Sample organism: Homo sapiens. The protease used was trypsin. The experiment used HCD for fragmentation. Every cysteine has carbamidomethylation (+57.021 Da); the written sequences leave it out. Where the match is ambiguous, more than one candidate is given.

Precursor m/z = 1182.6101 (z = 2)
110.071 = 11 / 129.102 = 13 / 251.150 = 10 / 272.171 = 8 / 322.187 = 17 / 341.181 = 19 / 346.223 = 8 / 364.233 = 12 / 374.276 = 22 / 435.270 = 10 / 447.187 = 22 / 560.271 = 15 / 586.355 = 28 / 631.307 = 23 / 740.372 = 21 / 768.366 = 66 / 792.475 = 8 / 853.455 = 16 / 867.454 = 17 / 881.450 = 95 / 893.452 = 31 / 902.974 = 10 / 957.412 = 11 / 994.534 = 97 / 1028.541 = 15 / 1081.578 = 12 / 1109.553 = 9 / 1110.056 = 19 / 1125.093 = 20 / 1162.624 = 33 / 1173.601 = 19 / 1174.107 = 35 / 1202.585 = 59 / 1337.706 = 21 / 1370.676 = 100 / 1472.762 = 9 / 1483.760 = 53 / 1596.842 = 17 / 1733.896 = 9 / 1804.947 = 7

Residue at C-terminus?
Lysine, symbol K.

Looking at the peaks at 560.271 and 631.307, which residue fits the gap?
Spacing 71.036 -> alanine (A), residue mass 71.037.

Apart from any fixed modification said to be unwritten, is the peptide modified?
No reportable modification.

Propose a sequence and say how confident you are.
DSPFIAHILPAPPDCFPDKVK
Certainty: 0.99

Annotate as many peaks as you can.
y3 at 374.276 | y5 at 586.355 | y7 at 893.452 | y10 at 1202.585 | y12 at 1370.676 | y13 at 1483.760 | y14 at 1596.842 | y15 at 1733.896 | y15^2 at 867.454 | y16 at 1804.947 | y16^2 at 902.974 | y19^2 at 1081.578 | y20^2 at 1125.093 | b4 at 447.187 | b5 at 560.271 | b6 at 631.307 | b7 at 768.366 | b8 at 881.450 | b9 at 994.534 | b11 at 1162.624 | b20^2 at 1109.553 | y1-H2O at 129.102 | a7 at 740.372 | a8 at 853.455 | parent-H2O^2 at 1173.601 | internal-HI at 251.150 | internal-IAH at 322.187 | internal-PDK at 341.181 | internal-HIL at 364.233 | internal-IAHI at 435.270 | immonium H at 110.071 | b20^2+i at 1110.056 | parent-H2O^2+i at 1174.107

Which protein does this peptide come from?
Filamin-C (FLNC, Q14315), residues 651 to 671.

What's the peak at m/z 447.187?
Ion b4 is the peak at m/z 447.187: the first 4 residues (DSPF), charge 1+.